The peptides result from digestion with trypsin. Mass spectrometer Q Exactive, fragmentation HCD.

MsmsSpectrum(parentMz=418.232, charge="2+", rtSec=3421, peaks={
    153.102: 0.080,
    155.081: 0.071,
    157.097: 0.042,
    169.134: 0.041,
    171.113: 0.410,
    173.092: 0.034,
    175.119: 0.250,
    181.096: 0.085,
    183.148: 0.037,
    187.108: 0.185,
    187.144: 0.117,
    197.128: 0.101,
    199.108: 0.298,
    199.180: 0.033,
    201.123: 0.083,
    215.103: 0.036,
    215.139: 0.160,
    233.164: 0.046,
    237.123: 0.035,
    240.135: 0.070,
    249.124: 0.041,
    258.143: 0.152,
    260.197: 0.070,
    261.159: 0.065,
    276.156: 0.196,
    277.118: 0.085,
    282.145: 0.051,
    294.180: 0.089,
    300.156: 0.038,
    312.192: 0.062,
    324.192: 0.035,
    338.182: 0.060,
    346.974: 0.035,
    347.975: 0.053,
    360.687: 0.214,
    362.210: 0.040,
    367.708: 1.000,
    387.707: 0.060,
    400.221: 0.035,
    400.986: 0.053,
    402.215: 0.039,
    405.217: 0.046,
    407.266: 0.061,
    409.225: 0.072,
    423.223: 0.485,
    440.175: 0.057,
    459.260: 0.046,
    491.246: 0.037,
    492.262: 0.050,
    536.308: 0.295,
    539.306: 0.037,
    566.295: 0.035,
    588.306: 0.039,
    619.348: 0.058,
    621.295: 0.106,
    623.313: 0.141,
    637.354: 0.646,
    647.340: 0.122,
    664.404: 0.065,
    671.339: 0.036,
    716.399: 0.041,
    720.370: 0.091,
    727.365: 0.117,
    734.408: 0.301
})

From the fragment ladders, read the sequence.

The precursor at m/z 418.232, charge 2+, has a neutral mass of 834.449 Da.

Starting from water plus a proton (19.018), the y series reads from the C-terminus:
y2 276.156: +257.138 = a gap consistent with E + K, or R + T
y3 423.223: +147.067 = F
y4 536.308: +113.085 = L/I
y5 637.354: +101.046 = T
y6 734.408: +97.054 = P
MH+ exceeds the last y ion by 101.05, corresponding to T

b series, N-terminal end first, starting from the mass of a proton (1.007):
b2 199.108: +198.101 = a gap consistent with P + T
b3 300.156: +101.048 = T

These steps get as far as TPTLF[257.138 Da], leaving the gaps open. L = Leu or Ile.

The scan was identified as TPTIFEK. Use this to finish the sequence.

- EK: calculated 257.138, observed 257.138
The whole peptide comes to 834.449 Da, against 834.449 measured.

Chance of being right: 0.99
Marked peaks:
y(2)	276.156
y(3)	423.223
y(4)	536.308
y(5)	637.354
y(6)	734.408
y(6)^2+	367.708
b(2)	199.108
b(3)	300.156
y(2)-H2O	258.143
y(3)-H2O	405.217
y(5)-H2O	619.348
y(6)-H2O	716.399
b(2)-H2O	181.096
b(3)-H2O	282.145
b(6)-H2O	671.339
a(2)	171.113
prec-H2O^2+	409.225
TI-CO internal	187.144
TI-H2O internal	197.128
TI internal	215.139
IF-CO internal	233.164
FE-CO internal	249.124
IF internal	261.159
FE internal	277.118
PTI-H2O internal	294.180
PTI internal	312.192
TIF internal	362.210
PTIF internal	459.260
PTIFE internal	588.306